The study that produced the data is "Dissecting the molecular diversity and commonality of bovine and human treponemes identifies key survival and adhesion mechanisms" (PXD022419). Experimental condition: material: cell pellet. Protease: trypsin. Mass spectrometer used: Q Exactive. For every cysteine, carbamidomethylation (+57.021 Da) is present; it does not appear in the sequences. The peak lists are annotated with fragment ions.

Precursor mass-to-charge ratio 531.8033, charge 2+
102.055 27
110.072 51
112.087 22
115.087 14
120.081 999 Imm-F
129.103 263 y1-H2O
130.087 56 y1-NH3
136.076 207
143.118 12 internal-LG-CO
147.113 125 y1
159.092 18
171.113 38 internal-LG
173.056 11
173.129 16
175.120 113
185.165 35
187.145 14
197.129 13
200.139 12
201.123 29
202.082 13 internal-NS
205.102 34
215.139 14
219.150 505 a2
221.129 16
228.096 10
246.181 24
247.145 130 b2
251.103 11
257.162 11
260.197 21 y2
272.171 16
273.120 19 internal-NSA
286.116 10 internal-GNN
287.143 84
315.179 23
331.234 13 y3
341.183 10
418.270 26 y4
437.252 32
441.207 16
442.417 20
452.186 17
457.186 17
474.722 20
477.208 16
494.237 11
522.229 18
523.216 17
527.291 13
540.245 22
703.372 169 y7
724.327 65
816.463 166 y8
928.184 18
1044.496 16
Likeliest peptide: FVLGNNSALK
Posterior probability: 99%
Modified residues: none
Formula: C48H79N13O14
Intensity explained: 69%
Bond coverage: 6 of 9
Precursor neutral mass: 1061.592 Da
Stretches of unproven order: F1-V2, G4-N6